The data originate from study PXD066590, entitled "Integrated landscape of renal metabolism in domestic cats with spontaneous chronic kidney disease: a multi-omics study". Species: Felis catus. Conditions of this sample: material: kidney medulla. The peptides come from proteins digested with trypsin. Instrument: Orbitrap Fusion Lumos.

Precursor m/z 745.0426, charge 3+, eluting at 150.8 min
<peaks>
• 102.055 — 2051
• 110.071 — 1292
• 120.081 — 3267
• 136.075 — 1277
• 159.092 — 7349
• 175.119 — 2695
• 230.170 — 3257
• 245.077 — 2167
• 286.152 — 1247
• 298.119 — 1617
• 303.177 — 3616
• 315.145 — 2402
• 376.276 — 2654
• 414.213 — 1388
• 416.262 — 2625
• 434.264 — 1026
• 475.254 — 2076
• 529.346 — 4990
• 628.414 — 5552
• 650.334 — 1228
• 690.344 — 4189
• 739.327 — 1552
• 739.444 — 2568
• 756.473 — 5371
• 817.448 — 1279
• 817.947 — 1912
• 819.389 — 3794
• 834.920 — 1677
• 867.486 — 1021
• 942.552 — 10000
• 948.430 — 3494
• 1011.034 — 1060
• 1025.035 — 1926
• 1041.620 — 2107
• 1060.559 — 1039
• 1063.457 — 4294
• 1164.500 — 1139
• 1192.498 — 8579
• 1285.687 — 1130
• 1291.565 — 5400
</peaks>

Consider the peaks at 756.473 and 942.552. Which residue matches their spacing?
The peaks are 186.079 apart, matching tryptophan (W) with residue mass 186.079.

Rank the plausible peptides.
1) [TMT6plex]-MNSQEEDEVWQVIIGAR (99%)

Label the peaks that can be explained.
102.055 is imm E; 159.092 is imm W; 175.119 is y(1); 230.170 is cleaved tag; 245.077 is internal-ED; 286.152 is y(3)-NH3; 303.177 is y(3); 315.145 is internal-WQ; 414.213 is internal-VWQ; 416.262 is y(4); 475.254 is b(2); 529.346 is y(5); 628.414 is y(6); 690.344 is b(4); 739.444 is y(7)-NH3; 756.473 is y(7); 819.389 is b(5); 942.552 is y(8); 948.430 is b(6); 1041.620 is y(9); 1063.457 is b(7); 1164.500 is a(8); 1192.498 is b(8); 1285.687 is y(11); 1291.565 is b(9)